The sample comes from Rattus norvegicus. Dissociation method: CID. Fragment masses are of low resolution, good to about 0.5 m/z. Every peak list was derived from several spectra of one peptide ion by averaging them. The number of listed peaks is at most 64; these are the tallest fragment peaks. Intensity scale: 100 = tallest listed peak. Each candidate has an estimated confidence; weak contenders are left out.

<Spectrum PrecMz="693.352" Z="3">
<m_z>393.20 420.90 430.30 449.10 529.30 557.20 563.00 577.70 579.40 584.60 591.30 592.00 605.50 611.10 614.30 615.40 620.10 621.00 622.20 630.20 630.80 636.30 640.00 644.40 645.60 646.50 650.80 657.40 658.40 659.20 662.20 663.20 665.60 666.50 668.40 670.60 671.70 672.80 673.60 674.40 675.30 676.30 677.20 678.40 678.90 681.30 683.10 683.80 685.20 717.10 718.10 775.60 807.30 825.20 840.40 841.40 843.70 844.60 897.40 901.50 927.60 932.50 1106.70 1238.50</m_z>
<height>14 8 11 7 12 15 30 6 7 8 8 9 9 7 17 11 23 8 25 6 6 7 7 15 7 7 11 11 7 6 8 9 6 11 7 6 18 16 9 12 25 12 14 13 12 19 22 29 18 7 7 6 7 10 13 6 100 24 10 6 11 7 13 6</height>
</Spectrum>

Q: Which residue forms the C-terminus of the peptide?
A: Arginine, symbol R.

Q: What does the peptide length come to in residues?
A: 22 residues long.

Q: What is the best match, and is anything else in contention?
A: YGGDPRPGPGGGLGPVDVPSAR - 99%

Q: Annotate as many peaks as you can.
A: b4 = 393.20 | y8^2+ = 420.90 | y4 = 430.30 | y5 = 529.30 | y12^2+ or y18^3+ = 563.00 | y13^2+ or b13^2+ = 591.30 | b14^2+ or y20^3+ = 620.10 | y14^2+ = 640.00 | y6 = 644.40 | y6 isotope = 645.60 | y16^2+ = 717.10 | b16^2+ = 718.10 | b17^2+ = 775.60 | b18^2+ = 825.20 | y8 = 840.40 | y8 isotope = 841.40 | y18^2+ = 843.70 | y9 or b9 = 897.40 | b14 = 1238.50